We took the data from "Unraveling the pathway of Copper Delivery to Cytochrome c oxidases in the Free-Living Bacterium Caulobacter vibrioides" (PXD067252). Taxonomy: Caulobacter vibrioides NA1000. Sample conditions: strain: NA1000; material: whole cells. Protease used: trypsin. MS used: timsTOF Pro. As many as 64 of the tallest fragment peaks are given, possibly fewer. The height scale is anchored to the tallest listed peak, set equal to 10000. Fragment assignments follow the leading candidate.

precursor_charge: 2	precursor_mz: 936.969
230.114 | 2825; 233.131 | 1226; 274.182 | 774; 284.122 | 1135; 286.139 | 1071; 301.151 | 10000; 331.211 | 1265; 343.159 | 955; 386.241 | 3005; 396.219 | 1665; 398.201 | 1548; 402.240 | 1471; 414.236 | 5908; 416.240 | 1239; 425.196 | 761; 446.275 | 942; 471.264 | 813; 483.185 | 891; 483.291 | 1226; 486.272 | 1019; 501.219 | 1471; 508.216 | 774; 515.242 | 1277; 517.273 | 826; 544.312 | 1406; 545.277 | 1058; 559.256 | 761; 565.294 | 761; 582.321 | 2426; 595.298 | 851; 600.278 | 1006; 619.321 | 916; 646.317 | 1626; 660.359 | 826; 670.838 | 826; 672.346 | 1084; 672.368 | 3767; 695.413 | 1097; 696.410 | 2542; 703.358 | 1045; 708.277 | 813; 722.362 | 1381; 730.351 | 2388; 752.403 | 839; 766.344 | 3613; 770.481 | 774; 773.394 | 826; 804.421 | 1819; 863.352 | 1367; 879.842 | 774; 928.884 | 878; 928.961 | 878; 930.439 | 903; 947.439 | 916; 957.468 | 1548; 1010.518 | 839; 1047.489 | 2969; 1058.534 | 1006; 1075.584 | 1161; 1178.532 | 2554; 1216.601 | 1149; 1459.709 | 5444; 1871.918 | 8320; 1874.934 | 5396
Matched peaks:
ion	m/z
b_2	230.11
y_2	274.18
b_3-NH3	284.12
b_3	301.15
y_3	331.21
DAGV internal	343.16
a_4	386.24
b_4-H2O	396.22
y_4	402.24
b_4	414.24
y_9-H2O++	515.24
y_5	517.27
b_6-NH3	565.29
b_6	582.32
y_11++	646.32
b_7	695.41
y_6	703.36
y_13++	730.35
y_9	1047.49
y_10	1178.53
y_13	1459.71
Assignment: TQALPAIMTDQWDAGVR - near certain
Chemical formula: C81H129N23O26S; Monoisotopic mass: 1871.9200 Da; Explained intensity: 45%; Backbone bonds with an ion: 11 of 16; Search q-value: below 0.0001; Organism: Caulobacter vibrioides; Observed mass: 1871.923 Da; Residues the ladder does not order: T1-Q2, P5-A6, T9-Q11, V16-R17